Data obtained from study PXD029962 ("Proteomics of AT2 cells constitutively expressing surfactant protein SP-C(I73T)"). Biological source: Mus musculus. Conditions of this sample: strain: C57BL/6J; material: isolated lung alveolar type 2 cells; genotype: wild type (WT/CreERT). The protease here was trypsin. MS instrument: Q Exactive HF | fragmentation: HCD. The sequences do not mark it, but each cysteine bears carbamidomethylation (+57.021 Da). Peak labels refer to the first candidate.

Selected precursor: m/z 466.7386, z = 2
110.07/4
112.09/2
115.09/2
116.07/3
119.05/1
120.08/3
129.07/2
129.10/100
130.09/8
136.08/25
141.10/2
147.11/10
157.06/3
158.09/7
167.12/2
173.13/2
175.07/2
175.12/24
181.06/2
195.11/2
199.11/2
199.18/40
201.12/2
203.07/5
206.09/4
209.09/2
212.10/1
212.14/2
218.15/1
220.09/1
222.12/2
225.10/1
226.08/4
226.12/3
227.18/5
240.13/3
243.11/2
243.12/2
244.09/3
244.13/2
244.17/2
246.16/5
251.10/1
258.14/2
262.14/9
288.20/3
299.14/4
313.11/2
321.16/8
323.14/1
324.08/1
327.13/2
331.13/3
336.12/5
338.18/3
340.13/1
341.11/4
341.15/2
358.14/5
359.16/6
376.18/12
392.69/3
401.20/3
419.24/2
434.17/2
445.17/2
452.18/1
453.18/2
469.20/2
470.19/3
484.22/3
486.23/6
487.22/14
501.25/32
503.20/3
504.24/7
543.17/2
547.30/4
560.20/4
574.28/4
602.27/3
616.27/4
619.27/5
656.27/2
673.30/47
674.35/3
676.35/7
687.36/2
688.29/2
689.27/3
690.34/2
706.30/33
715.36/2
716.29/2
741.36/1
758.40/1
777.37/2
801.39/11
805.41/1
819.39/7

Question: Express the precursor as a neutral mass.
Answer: Using (m/z − 1.00728) × 2, the mass is 931.463 Da.

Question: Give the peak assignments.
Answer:
  129.10 y1-H2O
  130.09 y1-NH3
  147.11 y1
  199.18 a2
  227.18 b2
  244.13 y2-H2O
  262.14 y2
  313.11 int SDQ-H2O
  331.13 int SDQ
  358.14 int DQN
  359.16 y3-NH3
  376.18 y3
  445.17 int SDQN
  486.23 y4-H2O
  487.22 y4-NH3
  504.24 y4
  619.27 y5
  688.29 y6-H2O
  689.27 y6-NH3
  706.30 y6
  819.39 y7

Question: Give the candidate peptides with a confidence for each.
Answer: LLSDQNDK, very high

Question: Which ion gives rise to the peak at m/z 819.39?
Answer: The signal at m/z 819.39 corresponds to y7, namely the last 7 residues (LSDQNDK), charge 1+.